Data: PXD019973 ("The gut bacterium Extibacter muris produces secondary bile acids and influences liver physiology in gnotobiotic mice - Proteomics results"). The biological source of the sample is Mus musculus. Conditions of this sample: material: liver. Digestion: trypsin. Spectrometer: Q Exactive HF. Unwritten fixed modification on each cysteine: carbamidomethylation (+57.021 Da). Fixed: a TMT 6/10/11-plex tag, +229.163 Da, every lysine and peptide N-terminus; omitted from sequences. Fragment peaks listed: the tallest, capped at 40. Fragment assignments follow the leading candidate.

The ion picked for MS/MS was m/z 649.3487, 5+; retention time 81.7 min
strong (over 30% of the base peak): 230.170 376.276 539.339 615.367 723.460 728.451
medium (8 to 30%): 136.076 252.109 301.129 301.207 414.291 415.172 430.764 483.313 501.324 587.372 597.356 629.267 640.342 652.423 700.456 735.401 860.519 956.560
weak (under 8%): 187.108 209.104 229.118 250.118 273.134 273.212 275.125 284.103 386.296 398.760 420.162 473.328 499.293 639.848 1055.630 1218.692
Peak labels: y1 (376.276) | y2 (539.339) | y3 (652.423) | y4 (723.460) | y5 (860.519) | y5++ (430.764) | y6++ (499.293) | b1 (301.207) | b2 (414.291) | b3 (501.324) | b4 (615.367) | b5 (728.451) | b7 (956.560) | b8 (1055.630) | b9 (1218.692) | b11++ (735.401) | y9-NH3++ (640.342) | b3-H2O (483.313) | b4-H2O (597.356) | a1 (273.212) | a2 (386.296) | a3 (473.328) | a4 (587.372) | a5 (700.456) | HA internal (209.104) | ID internal (229.118) | HN internal (252.109) | YH-CO internal (273.134) | HH internal (275.125) | YH internal (301.129) | YHN internal (415.172) | imm Y (136.076) | whole tag (230.170)
Suggested sequence: ALSNLIDVYHNYSNIQGNHHALYK (high)
Modified residues: only the fixed ones | Intensity explained: 94% | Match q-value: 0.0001 | Protein: Protein S100-A8 (S100a8, P27005) | Location: 8-31 | Observed mass: 3241.707 Da | Residues the ladder does not order: I6-D7, H10-N11, Y12-N18